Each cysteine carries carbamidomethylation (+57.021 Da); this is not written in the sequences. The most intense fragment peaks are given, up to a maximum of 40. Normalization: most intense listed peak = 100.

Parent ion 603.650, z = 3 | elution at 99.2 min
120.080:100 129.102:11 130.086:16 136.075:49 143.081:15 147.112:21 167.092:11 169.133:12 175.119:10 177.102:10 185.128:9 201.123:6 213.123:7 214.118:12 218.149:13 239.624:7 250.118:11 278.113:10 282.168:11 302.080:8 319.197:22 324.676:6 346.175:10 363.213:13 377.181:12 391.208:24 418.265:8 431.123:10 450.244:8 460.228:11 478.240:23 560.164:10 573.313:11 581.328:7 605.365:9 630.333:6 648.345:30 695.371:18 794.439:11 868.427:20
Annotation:
* 147.112 = y(1) +K
* 218.149 = y(2) +A
* 319.197 = y(3) +T
* 418.265 = y(4) +V
* 581.328 = y(5) +Y
* 695.371 = y(6) +N
* 794.439 = y(7) +V
* 391.208 = b(4)
* 478.240 = b(5) +S
* 239.624 = b(5)^2
* 648.345 = b(7) +LG
* 324.676 = b(7)^2
* 868.427 = b(9) +YG
* 129.102 = y(1)-18
* 130.086 = y(1)-17
* 201.123 = y(2)-17
* 460.228 = b(5)-18
* 573.313 = b(6)-18
* 630.333 = b(7)-18
* 169.133 = a(2)
* 363.213 = a(4)
* 450.244 = a(5)
* 214.118 = internal VN
* 250.118 = internal NY-28
* 278.113 = internal NY
* 377.181 = internal VNY
* 120.080 = imm. F
* 136.075 = imm. Y
Peptide candidates:
#1 (+26.02)-VAGHSLGYGFVNYVTAK | 0.90
Matched intensity: 81%; Organism: Homo sapiens; Observed mass: 1807.928 Da; Residues the ladder does not order: V1-H4, L6-G7, Y8-G9

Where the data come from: Sample from Homo sapiens. enzyme=trypsin. Spectra from Q Exactive HF, fragmentation method HCD.